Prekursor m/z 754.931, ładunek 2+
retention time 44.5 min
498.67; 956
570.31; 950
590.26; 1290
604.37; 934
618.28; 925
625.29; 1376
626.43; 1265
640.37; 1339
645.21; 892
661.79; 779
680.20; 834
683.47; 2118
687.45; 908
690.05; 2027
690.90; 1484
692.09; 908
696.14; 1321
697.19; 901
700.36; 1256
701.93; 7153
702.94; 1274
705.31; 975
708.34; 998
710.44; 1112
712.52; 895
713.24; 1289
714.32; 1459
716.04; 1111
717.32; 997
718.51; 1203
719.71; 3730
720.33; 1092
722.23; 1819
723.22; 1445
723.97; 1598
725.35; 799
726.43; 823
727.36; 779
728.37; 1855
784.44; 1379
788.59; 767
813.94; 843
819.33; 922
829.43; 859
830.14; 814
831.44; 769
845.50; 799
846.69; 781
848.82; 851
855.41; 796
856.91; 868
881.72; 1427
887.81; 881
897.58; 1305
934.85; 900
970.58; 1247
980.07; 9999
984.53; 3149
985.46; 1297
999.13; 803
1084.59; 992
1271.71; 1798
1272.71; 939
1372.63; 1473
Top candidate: K(+8)TTSVSLTIGSSSPK(+8) [high, 90%]
Molecular formula: C51[13C]12H113N13[15N]4O24
Calculated monoisotopic mass: 1507.8428 Da
Matched intensity: 17%
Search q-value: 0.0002
Protein: Palladin (PALLD, Q8WX93)
Protein positions: 389-403
Protein's organism: Homo sapiens
Neutral mass: 1507.847 Da
Order not shown by the fragments: T3-V5, G10-K15
Peak identities: 570.31 (y_6); 683.47 (y_7); 784.44 (y_8); 897.58 (y_9); 984.53 (y_10); 1271.71 (y_13); 1372.63 (y_14); 725.35 (b_7); 985.46 (y_10 M+1); 1272.71 (y_13 M+1)

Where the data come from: The analysed material came from Homo sapiens. The study identifies interaction partners of the retromer-associated sorting nexin SNX3 in human cells to understand how SNX3-retromer sorts the Wnt chaperone Wntless. GFP, GFP-SNX3 and GFP-SNX12 expressing RPE-1 cells were SILAC-labelled, immunoisolated with GFP traps, pooled and analysed together in one multiplexed LC-MS/MS dataset. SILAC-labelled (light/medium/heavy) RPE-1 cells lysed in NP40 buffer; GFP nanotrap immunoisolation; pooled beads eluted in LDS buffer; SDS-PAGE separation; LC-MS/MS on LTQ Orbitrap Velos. Sample details: strain: RPE-1; material: cell lysate; extract: GFP nanotrap immunoprecipitation; silac channels: GFP (light), GFP-SNX3 (medium), GFP-SNX12 (heavy). Proteins were subjected to digestion with trypsin. Fragmentation by CID; spectra measured on LTQ Orbitrap Velos. The fragment scans are low resolution (about ±0.5 m/z).